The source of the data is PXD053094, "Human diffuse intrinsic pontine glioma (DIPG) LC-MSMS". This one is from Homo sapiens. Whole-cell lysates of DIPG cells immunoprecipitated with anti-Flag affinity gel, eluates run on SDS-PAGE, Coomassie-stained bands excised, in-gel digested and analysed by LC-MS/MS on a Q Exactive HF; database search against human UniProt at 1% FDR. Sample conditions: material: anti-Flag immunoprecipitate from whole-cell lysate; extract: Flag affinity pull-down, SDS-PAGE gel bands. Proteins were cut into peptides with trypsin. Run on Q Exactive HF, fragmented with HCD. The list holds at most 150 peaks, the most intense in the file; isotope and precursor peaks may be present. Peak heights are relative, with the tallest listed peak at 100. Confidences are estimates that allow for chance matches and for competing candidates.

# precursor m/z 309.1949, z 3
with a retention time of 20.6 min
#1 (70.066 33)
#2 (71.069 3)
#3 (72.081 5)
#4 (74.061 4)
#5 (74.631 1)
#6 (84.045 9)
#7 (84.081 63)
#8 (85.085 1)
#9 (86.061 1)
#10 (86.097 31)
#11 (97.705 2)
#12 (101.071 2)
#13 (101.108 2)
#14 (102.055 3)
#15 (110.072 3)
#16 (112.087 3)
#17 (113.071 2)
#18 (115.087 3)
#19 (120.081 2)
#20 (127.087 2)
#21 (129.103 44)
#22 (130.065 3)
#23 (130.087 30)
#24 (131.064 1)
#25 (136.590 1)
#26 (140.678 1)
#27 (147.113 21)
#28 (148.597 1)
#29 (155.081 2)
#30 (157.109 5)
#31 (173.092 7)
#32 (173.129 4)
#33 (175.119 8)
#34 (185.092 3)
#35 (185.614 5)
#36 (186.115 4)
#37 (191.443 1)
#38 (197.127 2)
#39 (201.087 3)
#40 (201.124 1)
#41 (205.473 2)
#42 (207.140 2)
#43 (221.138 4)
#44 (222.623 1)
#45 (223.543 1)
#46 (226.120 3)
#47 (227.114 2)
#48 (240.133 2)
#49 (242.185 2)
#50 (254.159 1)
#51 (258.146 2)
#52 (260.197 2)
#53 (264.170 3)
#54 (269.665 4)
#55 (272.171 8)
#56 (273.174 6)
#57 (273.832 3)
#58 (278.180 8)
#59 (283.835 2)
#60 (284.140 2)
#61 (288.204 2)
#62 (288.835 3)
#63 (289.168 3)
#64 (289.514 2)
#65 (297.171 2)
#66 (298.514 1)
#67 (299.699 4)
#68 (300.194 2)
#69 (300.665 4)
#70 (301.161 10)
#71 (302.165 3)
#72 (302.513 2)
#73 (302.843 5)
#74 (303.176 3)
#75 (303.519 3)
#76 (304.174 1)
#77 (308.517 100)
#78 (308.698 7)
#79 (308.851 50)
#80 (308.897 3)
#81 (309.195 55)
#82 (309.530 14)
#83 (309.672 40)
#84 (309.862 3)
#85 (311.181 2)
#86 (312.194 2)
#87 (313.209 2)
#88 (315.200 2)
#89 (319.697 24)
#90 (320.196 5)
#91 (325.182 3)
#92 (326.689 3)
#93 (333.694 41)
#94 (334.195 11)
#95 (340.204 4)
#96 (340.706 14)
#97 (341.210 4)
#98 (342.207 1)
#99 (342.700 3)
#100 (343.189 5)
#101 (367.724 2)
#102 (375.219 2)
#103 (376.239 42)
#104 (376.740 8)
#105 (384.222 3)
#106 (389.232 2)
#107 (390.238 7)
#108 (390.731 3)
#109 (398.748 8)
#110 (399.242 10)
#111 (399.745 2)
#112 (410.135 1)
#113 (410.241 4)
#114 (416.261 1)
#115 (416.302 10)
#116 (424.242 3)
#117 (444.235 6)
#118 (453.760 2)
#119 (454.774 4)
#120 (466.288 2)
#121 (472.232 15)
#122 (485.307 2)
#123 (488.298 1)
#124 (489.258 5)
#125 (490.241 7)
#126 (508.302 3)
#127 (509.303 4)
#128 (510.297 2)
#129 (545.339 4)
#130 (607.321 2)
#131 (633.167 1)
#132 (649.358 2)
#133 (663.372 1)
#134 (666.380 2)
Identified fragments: 147.11 = y1; 74.06 = y1²⁺; 260.20 = y2; 485.31 = y4; 313.21 = b2; 157.11 = b2²⁺; 221.14 = b3²⁺; 269.67 = b4²⁺; 666.38 = b5; 333.69 = b5²⁺; 390.24 = b6²⁺; 129.10 = y1-H2O; 130.09 = y1-NH3; 242.19 = y2-H2O; 148.60 = b2-NH3²⁺; 424.24 = b3-NH3; 649.36 = b5-NH3; 325.18 = b5-NH3²⁺; 303.52 = precursor-NH3³⁺; 309.20 = precursor³⁺; 70.07 = imm. P; 84.05 = imm. Q-NH3; 84.08 = imm. K-NH3; 86.10 = imm. L/I; 101.07 = imm. Q; 101.11 = imm. K; 112.09 = imm. R-NH3; 71.07 = imm. P iso1; 85.09 = imm. K-NH3 iso1; 309.53 = precursor³⁺ iso1; 309.86 = precursor³⁺ iso2; 334.20 = b5²⁺ iso1
First choice: RRQPQIK
Posterior probability: 0.95
Chemical formula: C39H72N16O10 | Precursor error: +1.2 ppm | Matched intensity: 41% | Cleavages seen: 5 of 6 | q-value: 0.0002 | Organism: Homo sapiens | Neutral mass: 924.563 Da | Residues whose order the peaks leave open: none